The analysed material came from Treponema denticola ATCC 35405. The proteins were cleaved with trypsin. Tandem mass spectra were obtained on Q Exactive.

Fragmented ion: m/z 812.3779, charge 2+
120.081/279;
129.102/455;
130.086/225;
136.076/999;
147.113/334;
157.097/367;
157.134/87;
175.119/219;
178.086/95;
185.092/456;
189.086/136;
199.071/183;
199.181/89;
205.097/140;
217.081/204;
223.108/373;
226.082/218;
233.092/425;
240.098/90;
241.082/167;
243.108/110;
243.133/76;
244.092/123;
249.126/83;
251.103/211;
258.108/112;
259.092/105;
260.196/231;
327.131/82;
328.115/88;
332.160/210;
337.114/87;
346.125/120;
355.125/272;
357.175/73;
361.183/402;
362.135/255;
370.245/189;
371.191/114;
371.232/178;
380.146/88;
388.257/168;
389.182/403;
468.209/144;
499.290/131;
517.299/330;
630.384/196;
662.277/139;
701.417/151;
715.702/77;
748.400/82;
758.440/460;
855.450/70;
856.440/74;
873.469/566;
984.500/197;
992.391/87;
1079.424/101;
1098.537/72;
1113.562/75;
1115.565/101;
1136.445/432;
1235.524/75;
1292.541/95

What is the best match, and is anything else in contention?
YSEENQN[+0.9840]GALEQLK
P(correct): 0.99

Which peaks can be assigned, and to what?
129.102,y_1-H2O+
130.086,y_1-NH3+
136.076,imm(Y)
147.113,y_1+
189.086,int. SE-CO
199.071,int. SE-H2O
217.081,int. SE
223.108,a_2+
226.082,int. EN-H2O
233.092,b_2-H2O+
240.098,int. EQ-H2O
241.082,int. EE-H2O
243.108,int. NQ
243.133,int. LE
244.092,int. EN
251.103,b_2+
258.108,int. EQ
259.092,int. EE
260.196,y_2+
328.115,int. SEE-H2O
346.125,int. SEE
357.175,int. N[+0.9840]GAL
362.135,b_3-H2O+
370.245,y_3-H2O+
371.191,int. LEQ
371.232,y_3-NH3+
380.146,b_3+
388.257,y_3+
499.290,y_4-H2O+
517.299,y_4+
630.384,y_5+
701.417,y_6+
758.440,y_7+
855.450,y_8-H2O+
856.440,y_8-NH3+
873.469,y_8+
984.500,y_9-NH3+
1098.537,y_10-NH3+
1115.565,y_10+

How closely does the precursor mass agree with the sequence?
A theoretical m/z of 812.3785 puts the error at -0.7 ppm.

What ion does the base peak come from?
Ion imm(Y) is the peak at m/z 136.076: the immonium ion of tyrosine.

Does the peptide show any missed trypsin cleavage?
The peptide contains none.